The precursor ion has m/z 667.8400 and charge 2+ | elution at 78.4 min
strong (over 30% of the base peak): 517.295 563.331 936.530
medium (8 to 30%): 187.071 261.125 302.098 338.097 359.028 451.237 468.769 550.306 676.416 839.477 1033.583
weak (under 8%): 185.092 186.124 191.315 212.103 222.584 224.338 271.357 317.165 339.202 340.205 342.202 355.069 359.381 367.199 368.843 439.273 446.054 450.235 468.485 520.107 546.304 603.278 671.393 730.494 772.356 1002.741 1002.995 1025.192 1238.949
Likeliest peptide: ADDPPYLPYKR (confidence 99%)
Modified residues: none
Matched intensity: 62%
Bond coverage: 6 of 10
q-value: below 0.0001
Species: Chlorobaculum tepidum
Order taken from the database: A1-D2, P8-R11
Assignments: 563.331 = y4 | 676.416 = y5 | 839.477 = y6 | 936.530 = y7 | 468.769 = y7 2+ | 1033.583 = y8 | 517.295 = y8 2+ | 187.071 = b2 | 302.098 = b3 | 772.356 = b7 | 546.304 = y4-NH3 | 261.125 = internal PY

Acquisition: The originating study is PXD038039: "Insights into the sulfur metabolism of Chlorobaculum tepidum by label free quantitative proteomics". The sample derives from Chlorobaculum tepidum TLS. The proteins underwent trypsin digestion. The data were collected using HCD fragmentation.